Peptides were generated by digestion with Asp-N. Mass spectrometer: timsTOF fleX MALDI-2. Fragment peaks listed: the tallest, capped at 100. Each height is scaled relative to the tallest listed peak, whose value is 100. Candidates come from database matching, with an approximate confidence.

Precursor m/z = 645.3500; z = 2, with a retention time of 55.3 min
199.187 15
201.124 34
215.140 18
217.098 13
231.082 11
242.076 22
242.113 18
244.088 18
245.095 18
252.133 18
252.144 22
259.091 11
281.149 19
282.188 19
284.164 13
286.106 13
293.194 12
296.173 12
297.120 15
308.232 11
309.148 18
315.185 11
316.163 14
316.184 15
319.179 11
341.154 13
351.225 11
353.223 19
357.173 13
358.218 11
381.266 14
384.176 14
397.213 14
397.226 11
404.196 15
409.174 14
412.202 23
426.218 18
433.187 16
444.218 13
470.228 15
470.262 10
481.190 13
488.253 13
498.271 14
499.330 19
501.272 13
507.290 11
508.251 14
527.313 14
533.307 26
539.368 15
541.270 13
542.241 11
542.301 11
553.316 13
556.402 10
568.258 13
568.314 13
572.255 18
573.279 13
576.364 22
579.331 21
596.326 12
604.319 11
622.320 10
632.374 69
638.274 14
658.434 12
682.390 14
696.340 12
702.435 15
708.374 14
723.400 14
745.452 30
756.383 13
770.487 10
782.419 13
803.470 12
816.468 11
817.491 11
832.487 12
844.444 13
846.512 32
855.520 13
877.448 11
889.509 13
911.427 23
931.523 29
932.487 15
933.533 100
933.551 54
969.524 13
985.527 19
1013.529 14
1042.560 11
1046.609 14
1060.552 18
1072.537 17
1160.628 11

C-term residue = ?
It is threonine (T).

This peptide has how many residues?
Residues: 13.

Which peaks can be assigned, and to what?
{"533.307": "y5", "632.374": "y6", "745.452": "y7", "846.512": "y8", "933.533": "y9", "1046.609": "y10", "244.088": "b3", "357.173": "b4", "542.301": "b11++", "579.331": "y12-NH3++"}

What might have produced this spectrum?
DGAISTIVLRGST
Confidence: 90%